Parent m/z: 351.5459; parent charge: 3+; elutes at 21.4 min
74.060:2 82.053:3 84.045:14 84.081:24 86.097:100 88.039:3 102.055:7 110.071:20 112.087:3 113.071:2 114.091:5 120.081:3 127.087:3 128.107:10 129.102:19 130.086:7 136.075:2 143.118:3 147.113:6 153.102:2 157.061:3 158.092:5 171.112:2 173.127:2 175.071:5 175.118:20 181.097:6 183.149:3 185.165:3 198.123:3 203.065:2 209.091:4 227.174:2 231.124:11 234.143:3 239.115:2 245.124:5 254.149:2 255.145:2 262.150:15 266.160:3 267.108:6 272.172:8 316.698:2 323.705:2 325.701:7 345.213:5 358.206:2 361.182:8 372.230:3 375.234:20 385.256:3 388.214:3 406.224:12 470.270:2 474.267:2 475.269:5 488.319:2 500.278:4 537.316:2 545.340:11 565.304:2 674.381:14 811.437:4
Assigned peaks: y1 +R = 175.118, y2 +S = 262.150, y3 +L = 375.234, y4 +L = 488.319, y5 +G = 545.340, y6 +E = 674.381, y7 +H = 811.437, y7++ = 406.224, y8++ +K = 470.270, b5 = 565.304, y1-NH3 = 158.092, y2-NH3 = 245.124, y3-NH3 = 358.206, a5 = 537.316, GL-CO internal = 143.118, GL internal = 171.112, LL internal = 227.174, HE-CO internal = 239.115, KH internal = 266.160, HE internal = 267.108, imm E-H2O = 84.045, imm K-NH3 = 84.081, imm L/I = 86.097, imm E = 102.055, imm H = 110.071, imm R-NH3 = 112.087
Best candidate: IKHEGLLSR, probability 0.50; else IKHEGILSR, probability 0.50
The I/L forms fit the peaks equally well.
Measured neutral mass: 1051.616 Da

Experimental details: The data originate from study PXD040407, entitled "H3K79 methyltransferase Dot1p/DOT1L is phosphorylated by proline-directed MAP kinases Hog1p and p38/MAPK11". The sample was prepared from Saccharomyces cerevisiae. Sample details: material: purified Dot1p protein (gel band). Enzymatic digestion was performed using trypsin. Instrument used: Q Exactive HF.